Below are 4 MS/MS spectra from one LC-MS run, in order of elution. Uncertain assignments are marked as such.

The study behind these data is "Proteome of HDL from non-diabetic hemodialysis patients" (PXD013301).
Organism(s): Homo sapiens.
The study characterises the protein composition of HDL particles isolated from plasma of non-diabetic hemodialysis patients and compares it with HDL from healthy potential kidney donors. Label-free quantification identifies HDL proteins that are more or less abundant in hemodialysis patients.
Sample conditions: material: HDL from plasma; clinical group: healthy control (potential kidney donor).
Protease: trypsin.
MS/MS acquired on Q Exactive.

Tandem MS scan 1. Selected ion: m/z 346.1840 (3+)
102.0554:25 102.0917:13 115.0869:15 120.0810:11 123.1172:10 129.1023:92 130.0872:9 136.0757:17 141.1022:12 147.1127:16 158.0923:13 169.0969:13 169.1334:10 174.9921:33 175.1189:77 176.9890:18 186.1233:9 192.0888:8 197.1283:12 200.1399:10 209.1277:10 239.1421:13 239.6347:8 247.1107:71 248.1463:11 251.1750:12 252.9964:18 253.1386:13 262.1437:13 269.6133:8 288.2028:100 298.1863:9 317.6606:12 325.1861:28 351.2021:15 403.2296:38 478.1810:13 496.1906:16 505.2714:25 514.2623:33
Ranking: unidentified

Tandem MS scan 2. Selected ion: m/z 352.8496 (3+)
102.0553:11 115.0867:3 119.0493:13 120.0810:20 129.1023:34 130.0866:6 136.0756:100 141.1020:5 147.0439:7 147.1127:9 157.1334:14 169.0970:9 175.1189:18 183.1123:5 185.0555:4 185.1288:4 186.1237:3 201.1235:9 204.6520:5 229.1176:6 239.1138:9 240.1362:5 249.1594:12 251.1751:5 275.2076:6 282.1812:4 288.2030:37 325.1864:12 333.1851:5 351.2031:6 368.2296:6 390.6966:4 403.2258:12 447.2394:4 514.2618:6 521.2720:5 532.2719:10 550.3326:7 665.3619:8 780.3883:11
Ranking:
#1 YLDDFQKK (0.99)
Assigned peaks: 147.1127 (y1); 275.2076 (y2); 550.3326 (y4); 665.3619 (y5); 333.1851 (y5++); 780.3883 (y6); 390.6966 (y6++); 447.2394 (y7++); 129.1023 (y1-H2O); 130.0866 (y1-NH3); 249.1594 (a2); 201.1235 (int(LD-CO)); 229.1176 (int(LD)); 120.0810 (imm. F); 136.0756 (imm. Y)

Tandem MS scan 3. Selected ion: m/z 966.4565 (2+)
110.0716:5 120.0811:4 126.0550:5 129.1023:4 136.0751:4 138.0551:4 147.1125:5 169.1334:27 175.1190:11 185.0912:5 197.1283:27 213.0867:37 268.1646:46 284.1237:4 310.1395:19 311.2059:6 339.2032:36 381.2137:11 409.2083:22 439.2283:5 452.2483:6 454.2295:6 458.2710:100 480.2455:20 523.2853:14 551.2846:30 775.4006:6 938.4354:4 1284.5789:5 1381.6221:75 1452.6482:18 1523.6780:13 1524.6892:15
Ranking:
#1 PDPVAAPWC(+57.02)YTTDPSVR (0.99)
Assigned peaks: 175.1190 (y1); 458.2710 (y4); 775.4006 (y7); 1284.5789 (y10); 1381.6221 (y11); 1452.6482 (y12); 1523.6780 (y13); 213.0867 (b2); 310.1395 (b3); 409.2083 (b4); 480.2455 (b5); 551.2846 (b6); 185.0912 (a2); 381.2137 (a4); 452.2483 (a5); 523.2853 (a6); 169.1334 (int(PV-CO)); 197.1283 (int(PV)); 268.1646 (int(PVA)); 339.2032 (int(PVAA)); 136.0751 (imm. Y); 1524.6892 (y13 isotope)

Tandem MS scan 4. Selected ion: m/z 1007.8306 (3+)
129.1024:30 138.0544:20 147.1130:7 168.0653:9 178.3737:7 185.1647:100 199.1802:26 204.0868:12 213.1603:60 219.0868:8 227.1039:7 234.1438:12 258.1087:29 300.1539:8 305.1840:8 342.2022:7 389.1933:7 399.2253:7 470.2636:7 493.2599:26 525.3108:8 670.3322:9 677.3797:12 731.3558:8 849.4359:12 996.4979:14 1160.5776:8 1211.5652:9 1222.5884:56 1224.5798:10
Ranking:
#1 VLGEAMTGISQNAKN(+0.98)GNLPEFGDAISTASK (0.60)
#2 VLGEAMTGISQN(+0.98)AKNGNLPEFGDAISTASK (0.10)
#3 VLGEAMTGISQNAKNGN(+0.98)LPEFGDAISTASK (0.10)
Assigned peaks for the leading candidate: 147.1130 (y1); 234.1438 (y2); 305.1840 (y3); 493.2599 (y5); 677.3797 (y7); 849.4359 (y9); 996.4979 (y10); 1222.5884 (y12); 1160.5776 (y23++); 213.1603 (b2); 399.2253 (b4); 470.2636 (b5); 129.1024 (y1-H2O); 185.1647 (a2); 227.1039 (int(PE)); 258.1087 (int(GEA)); 300.1539 (int(LGE))